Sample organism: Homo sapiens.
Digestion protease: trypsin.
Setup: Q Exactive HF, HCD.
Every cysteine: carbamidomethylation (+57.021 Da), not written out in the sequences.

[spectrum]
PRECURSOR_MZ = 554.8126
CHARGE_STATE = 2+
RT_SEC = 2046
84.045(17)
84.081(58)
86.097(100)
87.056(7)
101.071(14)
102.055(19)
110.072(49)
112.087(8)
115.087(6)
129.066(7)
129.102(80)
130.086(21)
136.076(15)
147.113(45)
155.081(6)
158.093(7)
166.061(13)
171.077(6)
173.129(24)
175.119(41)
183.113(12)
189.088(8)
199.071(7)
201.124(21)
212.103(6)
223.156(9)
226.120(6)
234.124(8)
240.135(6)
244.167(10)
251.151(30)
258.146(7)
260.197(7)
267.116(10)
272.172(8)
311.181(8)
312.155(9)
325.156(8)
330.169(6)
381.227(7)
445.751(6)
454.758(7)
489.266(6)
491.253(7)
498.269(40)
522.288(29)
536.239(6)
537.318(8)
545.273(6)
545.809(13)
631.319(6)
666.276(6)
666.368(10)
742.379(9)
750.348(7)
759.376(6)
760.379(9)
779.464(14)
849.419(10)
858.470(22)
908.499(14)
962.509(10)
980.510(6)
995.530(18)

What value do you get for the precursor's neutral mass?
With 1.00728 as the proton mass, (m/z − 1.00728) × 2 = 1107.611 Da.

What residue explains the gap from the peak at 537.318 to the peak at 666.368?
The residue mass of glutamate (E) is 129.043, which matches the gap of 129.050.

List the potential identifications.
1. LSELERPHK (confidence 0.99)

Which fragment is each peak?
84.05 (immonium E-H2O), 84.08 (immonium K-NH3), 86.10 (immonium L/I), 102.06 (immonium E), 110.07 (immonium H), 112.09 (immonium R-NH3), 129.10 (y1-H2O), 130.09 (y1-NH3), 147.11 (y1), 173.13 (a2), 183.11 (b2-H2O), 201.12 (b2), 312.16 (b3-H2O), 330.17 (b3), 381.23 (y3), 445.75 (y7-H2O++), 454.76 (y7++), 489.27 (y8-H2O++), 498.27 (y8++), 537.32 (y4), 545.81 (precursor-H2O++), 666.37 (y5), 779.46 (y6), 908.50 (y7), 962.51 (b8), 995.53 (y8)

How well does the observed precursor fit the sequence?
Using the theoretical m/z of 554.8091, one obtains an error of +6.3 ppm.

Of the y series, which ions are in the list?
y1, y3, y4, y5, y6, y7 and y8.

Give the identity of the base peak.
The m/z 86.097 peak is immonium L/I, meaning the immonium ion of leucine or isoleucine.

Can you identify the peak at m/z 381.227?
You are looking at y3 at m/z 381.227, which corresponds to the last 3 residues (PHK), charge 1+.